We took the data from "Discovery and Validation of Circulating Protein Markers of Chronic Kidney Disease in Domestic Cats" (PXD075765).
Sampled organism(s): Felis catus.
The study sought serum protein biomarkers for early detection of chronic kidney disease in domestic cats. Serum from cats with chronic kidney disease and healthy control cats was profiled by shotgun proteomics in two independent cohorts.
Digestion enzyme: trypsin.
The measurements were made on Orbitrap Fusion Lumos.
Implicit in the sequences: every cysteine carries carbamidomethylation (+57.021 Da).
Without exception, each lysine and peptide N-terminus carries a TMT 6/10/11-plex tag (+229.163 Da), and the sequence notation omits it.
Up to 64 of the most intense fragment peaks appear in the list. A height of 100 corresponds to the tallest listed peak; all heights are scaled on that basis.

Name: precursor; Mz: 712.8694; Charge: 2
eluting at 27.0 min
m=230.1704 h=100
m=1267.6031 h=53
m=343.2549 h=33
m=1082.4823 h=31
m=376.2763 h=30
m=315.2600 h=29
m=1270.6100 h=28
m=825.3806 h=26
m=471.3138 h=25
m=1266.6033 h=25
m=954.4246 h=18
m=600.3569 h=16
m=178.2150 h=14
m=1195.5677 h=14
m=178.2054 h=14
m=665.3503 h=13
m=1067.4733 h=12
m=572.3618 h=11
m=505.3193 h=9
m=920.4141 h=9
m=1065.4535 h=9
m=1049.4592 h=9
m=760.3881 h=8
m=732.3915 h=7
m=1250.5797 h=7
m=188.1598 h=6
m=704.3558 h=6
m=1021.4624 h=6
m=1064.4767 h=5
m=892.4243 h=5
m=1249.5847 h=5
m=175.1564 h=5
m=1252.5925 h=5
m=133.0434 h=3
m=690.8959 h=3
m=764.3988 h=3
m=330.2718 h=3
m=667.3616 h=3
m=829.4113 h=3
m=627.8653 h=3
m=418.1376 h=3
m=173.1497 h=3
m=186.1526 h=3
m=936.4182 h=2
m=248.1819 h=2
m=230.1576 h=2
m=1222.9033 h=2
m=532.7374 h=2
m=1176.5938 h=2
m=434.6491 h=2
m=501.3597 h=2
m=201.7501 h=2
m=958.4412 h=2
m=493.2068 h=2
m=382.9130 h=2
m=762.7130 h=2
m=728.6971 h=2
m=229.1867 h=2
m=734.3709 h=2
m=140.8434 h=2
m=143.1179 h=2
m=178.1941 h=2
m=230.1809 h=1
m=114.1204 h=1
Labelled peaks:
intact tag: 230.1704
b1: 343.2549
y6: 1082.4823
y1: 376.2763
a1: 315.2600
y4: 825.3806
b2: 471.3138
y5: 954.4246
b3: 600.3569
y3: 665.3503
a3: 572.3618
y2: 505.3193
b5: 920.4141
y6-NH3: 1065.4535
b6: 1049.4592
b4: 760.3881
a4: 732.3915
p-NH3++: 704.3558
a6: 1021.4624
y6-H2O: 1064.4767
a5: 892.4243
imm(C(cam)): 133.0434
internal-QEC: 418.1376
y5-H2O: 936.4182
y6-H2O++: 532.7374
Peptide call: IQECCEK, 0.99
Precursor error: +2.6 ppm
Explained intensity: 63%
Bond coverage: 6 of 6
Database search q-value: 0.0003
Source protein: Albumin domain-containing protein (AFM, A0ABI7XFI2)
Order taken from the database: none